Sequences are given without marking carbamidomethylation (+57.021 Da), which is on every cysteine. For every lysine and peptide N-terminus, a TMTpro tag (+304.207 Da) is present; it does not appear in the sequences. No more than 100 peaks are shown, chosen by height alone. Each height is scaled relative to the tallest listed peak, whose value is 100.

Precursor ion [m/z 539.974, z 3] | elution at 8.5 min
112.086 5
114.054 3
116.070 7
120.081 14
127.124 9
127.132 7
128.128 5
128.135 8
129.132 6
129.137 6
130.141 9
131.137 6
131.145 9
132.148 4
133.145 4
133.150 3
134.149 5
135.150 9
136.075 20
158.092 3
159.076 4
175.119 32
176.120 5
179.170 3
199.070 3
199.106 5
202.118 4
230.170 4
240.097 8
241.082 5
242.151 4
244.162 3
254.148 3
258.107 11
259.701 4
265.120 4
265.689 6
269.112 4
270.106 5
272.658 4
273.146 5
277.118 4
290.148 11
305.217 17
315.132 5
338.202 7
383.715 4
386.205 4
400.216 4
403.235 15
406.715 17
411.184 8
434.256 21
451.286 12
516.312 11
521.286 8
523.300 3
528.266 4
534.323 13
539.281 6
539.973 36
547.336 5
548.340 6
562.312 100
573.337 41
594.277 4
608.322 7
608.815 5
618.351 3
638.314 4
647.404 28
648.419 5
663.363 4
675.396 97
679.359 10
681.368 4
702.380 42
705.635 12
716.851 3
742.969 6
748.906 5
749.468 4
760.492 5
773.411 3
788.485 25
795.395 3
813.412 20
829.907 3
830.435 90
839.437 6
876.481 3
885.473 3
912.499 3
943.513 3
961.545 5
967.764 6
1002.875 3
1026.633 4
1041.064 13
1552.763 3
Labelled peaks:
* 175.119 = y1
* 290.148 = y2
* 403.235 = y3
* 202.118 = y3 2+
* 516.312 = y4
* 573.337 = y5
* 702.380 = y6
* 830.435 = y7
* 943.513 = y8
* 434.256 = b1
* 562.312 = b2
* 675.396 = b3
* 788.485 = b4
* 158.092 = y1-NH3
* 386.205 = y3-NH3
* 813.412 = y7-NH3
* 406.715 = y7-H2O 2+
* 534.323 = a2
* 647.404 = a3
* 760.492 = a4
* 539.973 = prec 3+
* 240.097 = internal-QE-H2O
* 242.151 = internal-QL
* 258.107 = internal-QE
* 315.132 = internal-QEG
* 112.086 = imm. R-NH3
* 127.124 = tag reporter
* 127.132 = tag reporter
* 128.128 = tag reporter
* 128.135 = tag reporter
* 129.132 = tag reporter
* 129.137 = tag reporter
* 130.141 = tag reporter
* 131.137 = tag reporter
* 131.145 = tag reporter
* 132.148 = tag reporter
* 133.145 = tag reporter
* 133.150 = tag reporter
* 134.149 = tag reporter
* 135.150 = tag reporter
* 176.120 = y1 isotope
Assignment: EQLIQEGLLDR (0.99)
Elemental formula: C64[13C]7H121N17[15N]2O23
Intensity explained: 70%
Backbone bonds with an ion: 10 of 10
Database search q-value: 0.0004
Protein match: Protein deacetylase HDAC6 (HDAC6, Q9UBN7)
Protein positions: 117-127
Organism: Homo sapiens
Neutral mass: 1616.900 Da
Order not fixed by the main ion series: none

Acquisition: Taxonomy: Homo sapiens. Enzyme: trypsin. Data were collected with HCD fragmentation on Orbitrap Astral.